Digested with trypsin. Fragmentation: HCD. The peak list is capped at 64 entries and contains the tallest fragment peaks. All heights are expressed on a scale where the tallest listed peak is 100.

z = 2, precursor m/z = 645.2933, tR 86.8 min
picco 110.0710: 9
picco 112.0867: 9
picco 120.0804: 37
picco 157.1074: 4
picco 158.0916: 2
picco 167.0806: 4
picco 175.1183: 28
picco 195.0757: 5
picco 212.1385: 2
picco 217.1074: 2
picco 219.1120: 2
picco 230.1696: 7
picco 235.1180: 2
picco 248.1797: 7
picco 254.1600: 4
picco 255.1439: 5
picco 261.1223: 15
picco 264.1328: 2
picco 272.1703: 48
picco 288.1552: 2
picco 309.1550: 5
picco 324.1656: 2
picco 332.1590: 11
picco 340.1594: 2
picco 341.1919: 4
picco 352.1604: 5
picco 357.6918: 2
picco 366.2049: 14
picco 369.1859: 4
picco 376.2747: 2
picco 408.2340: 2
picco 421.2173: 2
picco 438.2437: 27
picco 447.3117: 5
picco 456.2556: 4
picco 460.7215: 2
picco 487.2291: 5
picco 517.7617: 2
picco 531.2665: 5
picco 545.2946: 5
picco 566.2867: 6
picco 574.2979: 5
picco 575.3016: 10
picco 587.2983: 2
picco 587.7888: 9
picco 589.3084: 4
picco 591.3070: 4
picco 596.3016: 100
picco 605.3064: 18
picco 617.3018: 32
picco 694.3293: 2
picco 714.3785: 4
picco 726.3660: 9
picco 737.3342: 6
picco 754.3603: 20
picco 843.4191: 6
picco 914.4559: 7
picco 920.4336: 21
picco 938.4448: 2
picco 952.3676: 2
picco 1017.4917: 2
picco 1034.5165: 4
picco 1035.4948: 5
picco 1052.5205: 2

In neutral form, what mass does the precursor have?
By the relation M = (m/z − 1.00728) × 2, M is 1288.572 Da.

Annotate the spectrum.
immonium H 110.0710
immonium R-NH3 112.0867
immonium F 120.0804
y(1)-H2O 157.1074
y(1)-NH3 158.0916
y(1) 175.1183
internal FA 219.1120
internal HP 235.1180
y(2)-H2O 254.1600
y(2)-NH3 255.1439
b(2) 261.1223
y(2) 272.1703
y(5)-H3PO4++ 288.1552
b(5)++ 309.1550
b(3) 332.1590
y(3)-H3PO4 341.1919
y(6)-H3PO4++ 366.2049
y(4)-H3PO4 438.2437
b(8)-H3PO4++ 460.7215
y(5)-H3PO4 575.3016
a(5) 589.3084
prec-H3PO4++ 596.3016
b(5) 617.3018
a(6) 726.3660
b(6)-NH3 737.3342
b(6) 754.3603
b(8)-H3PO4 920.4336
b(9)-H3PO4 1017.4917

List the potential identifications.
[Acetyl]-AFAERHPS[Phospho]PR (confidence 99%)